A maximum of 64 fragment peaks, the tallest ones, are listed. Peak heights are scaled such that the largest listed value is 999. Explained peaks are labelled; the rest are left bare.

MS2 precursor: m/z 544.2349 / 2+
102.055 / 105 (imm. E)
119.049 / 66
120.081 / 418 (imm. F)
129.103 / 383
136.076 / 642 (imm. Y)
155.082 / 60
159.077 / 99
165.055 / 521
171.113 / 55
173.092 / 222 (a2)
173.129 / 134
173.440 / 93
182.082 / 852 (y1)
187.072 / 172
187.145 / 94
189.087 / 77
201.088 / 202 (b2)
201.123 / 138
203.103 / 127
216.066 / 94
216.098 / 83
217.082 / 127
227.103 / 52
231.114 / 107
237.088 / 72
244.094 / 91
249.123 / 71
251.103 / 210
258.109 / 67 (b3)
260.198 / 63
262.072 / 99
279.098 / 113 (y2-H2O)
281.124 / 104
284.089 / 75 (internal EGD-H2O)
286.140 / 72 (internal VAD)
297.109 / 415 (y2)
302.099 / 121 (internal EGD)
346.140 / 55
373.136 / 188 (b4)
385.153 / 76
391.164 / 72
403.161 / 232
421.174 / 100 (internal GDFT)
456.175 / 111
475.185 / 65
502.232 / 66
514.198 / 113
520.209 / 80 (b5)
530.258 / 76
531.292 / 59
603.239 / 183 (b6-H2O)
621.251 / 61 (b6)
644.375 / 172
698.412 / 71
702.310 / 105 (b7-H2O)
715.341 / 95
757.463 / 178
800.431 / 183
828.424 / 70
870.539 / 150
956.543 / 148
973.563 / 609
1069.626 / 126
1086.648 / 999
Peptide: AEGDFTVADY
Match confidence: confident, 99%
Matched intensity: 37%; Organism: Homo sapiens; Order taken from the database: A1-E2, V7-A8

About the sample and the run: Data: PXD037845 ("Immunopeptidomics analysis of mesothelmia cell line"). Taxonomy: Homo sapiens. These peptides were analyzed without prior protease digestion. Instrument of acquisition: Orbitrap Fusion.